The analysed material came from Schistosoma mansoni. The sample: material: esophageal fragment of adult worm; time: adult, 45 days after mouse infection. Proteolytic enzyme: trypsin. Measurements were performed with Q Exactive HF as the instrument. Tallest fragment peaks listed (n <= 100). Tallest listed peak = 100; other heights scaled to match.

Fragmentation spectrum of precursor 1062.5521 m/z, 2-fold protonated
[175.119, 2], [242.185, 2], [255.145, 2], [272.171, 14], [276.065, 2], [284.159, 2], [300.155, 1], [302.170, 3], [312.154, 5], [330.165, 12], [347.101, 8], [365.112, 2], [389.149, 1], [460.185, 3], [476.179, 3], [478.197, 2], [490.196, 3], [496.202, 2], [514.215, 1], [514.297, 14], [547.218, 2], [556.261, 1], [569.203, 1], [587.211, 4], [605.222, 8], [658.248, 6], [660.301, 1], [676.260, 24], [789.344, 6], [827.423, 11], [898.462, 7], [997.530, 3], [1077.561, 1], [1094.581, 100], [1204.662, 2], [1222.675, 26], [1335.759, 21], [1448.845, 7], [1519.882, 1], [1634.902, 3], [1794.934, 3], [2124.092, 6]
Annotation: 175.119 y_1 +R | 272.171 y_2 +P | 514.297 y_4 +IE | 827.423 y_7 +PTD | 898.462 y_8 +A | 997.530 y_9 +V | 1094.581 y_10 +P | 1222.675 y_11 +K | 1335.759 y_12 +L | 1448.845 y_13 +L | 1519.882 y_14 +A | 1634.902 y_15 +D | 1794.934 y_16 +C(+57.02) | 330.165 b_3 +(+42.01)-SSI | 490.196 b_4 +C(+57.02) | 605.222 b_5 +D | 676.260 b_6 +A | 789.344 b_7 +L | 255.145 y_2-NH3 | 1077.561 y_10-NH3 | 1204.662 y_11-H2O | 312.154 b_3-H2O | 587.211 b_5-H2O | 658.248 b_6-H2O | 302.170 a_3 | 2124.092 parent | 242.185 LK internal | 276.065 C(+57.02)D internal | 300.155 DAL internal | 347.101 C(+57.02)DA internal | 389.149 IC(+57.02)D internal | 460.185 IC(+57.02)DA internal | 476.179 SIC(+57.02)D internal | 556.261 PTDIE internal
Leading candidate: (+42.01)-SSIC(+57.02)DALLKPVAPTDIEPR (high)
Mods: acetylation on the N-terminus and carbamidomethylation on C4
Elemental formula: C92H154N24O31S
Calculated monoisotopic mass: 2123.0933 Da
Mass error: -1.7 ppm
Share of listed intensity explained: 96%
Bonds covered: 13 of 18
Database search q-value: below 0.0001
Protein: L-lactate dehydrogenase (G4VQZ5)
Protein positions: 2-20
Taxon: Schistosoma mansoni
Neutral mass: 2123.090 Da